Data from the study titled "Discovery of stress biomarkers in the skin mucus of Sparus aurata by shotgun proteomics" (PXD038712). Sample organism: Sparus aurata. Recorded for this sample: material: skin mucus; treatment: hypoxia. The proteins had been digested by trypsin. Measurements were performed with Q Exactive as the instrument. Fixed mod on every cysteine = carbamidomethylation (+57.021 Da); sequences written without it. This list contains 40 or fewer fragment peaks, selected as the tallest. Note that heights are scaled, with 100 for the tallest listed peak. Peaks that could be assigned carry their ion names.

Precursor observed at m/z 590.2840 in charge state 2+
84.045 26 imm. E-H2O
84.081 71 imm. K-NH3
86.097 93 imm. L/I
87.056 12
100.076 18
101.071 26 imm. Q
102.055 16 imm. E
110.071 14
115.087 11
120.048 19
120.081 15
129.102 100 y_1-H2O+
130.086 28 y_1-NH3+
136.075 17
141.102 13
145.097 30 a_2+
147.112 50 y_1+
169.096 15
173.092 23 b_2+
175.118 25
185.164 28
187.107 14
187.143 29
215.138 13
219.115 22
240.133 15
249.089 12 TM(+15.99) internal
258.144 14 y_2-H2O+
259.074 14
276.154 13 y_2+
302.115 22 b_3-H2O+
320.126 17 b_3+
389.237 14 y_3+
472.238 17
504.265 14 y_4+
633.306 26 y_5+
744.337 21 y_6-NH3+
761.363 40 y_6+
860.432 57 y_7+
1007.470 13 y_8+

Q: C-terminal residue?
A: Lysine, i.e. K.

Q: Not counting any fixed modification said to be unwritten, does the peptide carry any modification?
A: Yes, it bears oxidation on M3.

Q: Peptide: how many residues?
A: A total of 10 residues.

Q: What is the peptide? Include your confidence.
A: ATM(+15.99)VQEDLEK
P(correct): 99%

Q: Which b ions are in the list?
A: b2 and b3.

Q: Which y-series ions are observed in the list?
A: y1, y2, y3, y4, y5, y6, y7 and y8.

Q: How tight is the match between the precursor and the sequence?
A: Computed m/z 590.2817, giving +3.8 ppm error.

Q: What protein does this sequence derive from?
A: Moesin a (MSN, A0A671WQX7), residues 465 to 474.